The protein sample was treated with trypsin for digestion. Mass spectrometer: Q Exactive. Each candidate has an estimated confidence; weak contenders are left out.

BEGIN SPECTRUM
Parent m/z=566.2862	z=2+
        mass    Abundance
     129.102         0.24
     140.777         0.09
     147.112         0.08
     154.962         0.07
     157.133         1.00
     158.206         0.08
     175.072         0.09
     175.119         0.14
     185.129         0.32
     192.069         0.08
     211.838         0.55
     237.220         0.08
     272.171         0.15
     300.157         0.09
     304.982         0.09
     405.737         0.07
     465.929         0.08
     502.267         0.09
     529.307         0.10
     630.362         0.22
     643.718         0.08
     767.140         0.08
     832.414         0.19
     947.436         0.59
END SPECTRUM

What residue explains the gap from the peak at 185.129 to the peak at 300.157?
Gap of 115.028 observed, consistent with residue mass 115.027 for aspartate (D).

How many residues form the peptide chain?
The peptide is 10 residues long.

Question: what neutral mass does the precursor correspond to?
1130.558 Da, from (m/z − 1.00728) × 2.

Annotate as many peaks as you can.
175.119 y1+, 272.171 y2+, 529.307 y4+, 630.362 y5+, 832.414 y7+, 947.436 y8+, 185.129 b2+, 300.157 b3+, 157.133 a2+

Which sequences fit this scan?
ALDSDTEKPR
Assignment confidence: 99%

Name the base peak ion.
Peak at m/z 157.133, assigned a2+: the first 2 residues (AL), charge 1+, minus CO.

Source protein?
Putative sigma L-dependent transcriptional regulator YplP (yplP, P54156), residues 119 to 128.

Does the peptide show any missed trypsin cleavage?
No missed sites.

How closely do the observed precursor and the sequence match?
Theory gives m/z 566.2857; the error is then +1.0 ppm.